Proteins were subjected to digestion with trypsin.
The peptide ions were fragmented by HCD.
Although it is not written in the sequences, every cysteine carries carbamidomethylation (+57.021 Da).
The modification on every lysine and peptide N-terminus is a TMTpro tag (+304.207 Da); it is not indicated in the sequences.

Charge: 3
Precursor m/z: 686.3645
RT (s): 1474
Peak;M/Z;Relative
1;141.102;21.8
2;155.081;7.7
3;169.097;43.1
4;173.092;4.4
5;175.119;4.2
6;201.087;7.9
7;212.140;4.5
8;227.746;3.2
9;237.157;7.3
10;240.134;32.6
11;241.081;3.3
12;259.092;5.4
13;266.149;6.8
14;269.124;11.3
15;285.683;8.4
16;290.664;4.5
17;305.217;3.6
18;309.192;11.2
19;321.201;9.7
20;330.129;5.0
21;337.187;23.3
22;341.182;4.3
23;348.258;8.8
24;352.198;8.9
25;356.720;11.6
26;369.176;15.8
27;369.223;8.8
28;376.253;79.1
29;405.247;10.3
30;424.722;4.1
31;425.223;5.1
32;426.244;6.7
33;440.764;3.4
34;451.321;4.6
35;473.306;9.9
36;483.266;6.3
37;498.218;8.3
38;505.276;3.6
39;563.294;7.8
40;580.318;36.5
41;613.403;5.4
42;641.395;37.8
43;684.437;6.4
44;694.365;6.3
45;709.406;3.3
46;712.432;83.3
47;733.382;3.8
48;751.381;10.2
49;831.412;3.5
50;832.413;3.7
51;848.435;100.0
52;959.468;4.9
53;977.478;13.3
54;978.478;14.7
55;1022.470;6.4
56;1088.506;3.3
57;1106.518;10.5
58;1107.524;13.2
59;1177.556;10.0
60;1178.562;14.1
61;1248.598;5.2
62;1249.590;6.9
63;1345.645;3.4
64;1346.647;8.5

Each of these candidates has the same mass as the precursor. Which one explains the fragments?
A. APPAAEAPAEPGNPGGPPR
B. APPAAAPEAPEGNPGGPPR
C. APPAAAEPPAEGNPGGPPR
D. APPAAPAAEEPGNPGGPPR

APPAAPAAEEPGNPGGPPR, candidate D.

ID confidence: confident, 99%
Interpreted peaks: 175.12 y_1; 369.22 y_3; 426.24 y_4; 483.27 y_5; 580.32 y_6; 290.66 y_6(2+); 694.37 y_7; 751.38 y_8; 848.44 y_9; 424.72 y_9(2+); 977.48 y_10; 1106.52 y_11; 1177.56 y_12; 1248.60 y_13; 1345.65 y_14; 376.25 b_1; 473.31 b_2; 641.40 b_4; 712.43 b_5; 352.20 y_3-17; 563.29 y_6-17; 831.41 y_9-17; 959.47 y_10-18; 1088.51 y_11-18; 832.41 y_18-18(2+); 348.26 a_1; 613.40 a_4; 684.44 a_5; 141.10 internal-PA-28; 155.08 internal-PG; 169.10 internal-PA; 173.09 internal-AE-28; 201.09 internal-AE; 240.13 internal-PAA; 241.08 internal-EE-18; 259.09 internal-EE; 266.15 internal-PPA; 269.12 internal-PGN; 330.13 internal-AEE; 337.19 internal-PPAA; 369.18 internal-PAAE; 498.22 internal-PAAEE; 505.28 internal-PPAAPA; 305.22 tag ion; 978.48 y_10 isotope; 1107.52 y_11 isotope; 1178.56 y_12 isotope